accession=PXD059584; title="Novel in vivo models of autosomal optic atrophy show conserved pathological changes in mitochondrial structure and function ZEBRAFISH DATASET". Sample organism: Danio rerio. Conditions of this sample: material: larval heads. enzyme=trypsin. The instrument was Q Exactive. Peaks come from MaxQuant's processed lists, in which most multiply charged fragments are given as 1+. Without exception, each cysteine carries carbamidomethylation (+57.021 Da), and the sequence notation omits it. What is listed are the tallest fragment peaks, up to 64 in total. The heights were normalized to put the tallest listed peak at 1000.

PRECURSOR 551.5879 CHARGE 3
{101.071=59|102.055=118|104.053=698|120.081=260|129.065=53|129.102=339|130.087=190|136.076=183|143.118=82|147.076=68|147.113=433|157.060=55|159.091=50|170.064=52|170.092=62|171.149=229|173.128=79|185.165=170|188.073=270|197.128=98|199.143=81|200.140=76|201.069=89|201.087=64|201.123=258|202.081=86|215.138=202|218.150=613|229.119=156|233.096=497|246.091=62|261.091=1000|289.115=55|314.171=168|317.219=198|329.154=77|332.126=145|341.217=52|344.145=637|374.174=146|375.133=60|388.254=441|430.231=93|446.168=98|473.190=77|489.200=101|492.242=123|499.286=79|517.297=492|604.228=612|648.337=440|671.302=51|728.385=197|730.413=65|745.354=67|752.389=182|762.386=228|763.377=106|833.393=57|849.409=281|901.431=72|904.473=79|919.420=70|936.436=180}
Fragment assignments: 102.055 is E immonium | 104.053 is M immonium | 129.102 is y1-H2O | 130.087 is y1-NH3 | 147.113 is y1 | 200.140 is y2-H2O | 201.087 is int EA | 201.123 is y2-NH3 | 202.081 is int SN | 218.150 is y2 | 229.119 is int ID | 233.096 is a2 | 246.091 is int NM | 261.091 is b2 | 289.115 is int SSN | 317.219 is y3 | 332.126 is int MEA | 344.145 is int IDD | 374.174 is b3 | 375.133 is int NME | 388.254 is y4 | 446.168 is int NMEA | 473.190 is int EIDD | 489.200 is b4 | 499.286 is y5-H2O | 517.297 is y5 | 604.228 is b5 | 648.337 is y6 | 745.354 is y7-NH3 | 762.386 is y7 | 849.409 is y8 | 919.420 is y9-NH3 | 936.436 is y9
Potential peptides: {"MEIDDLSSNMEAVAK": "99%"}
PTMs: none
Chemical formula: C67H113N17O27S2
Calculated monoisotopic mass: 1651.7433 Da
Bond coverage: 13 of 14
Neutral mass: 1651.742 Da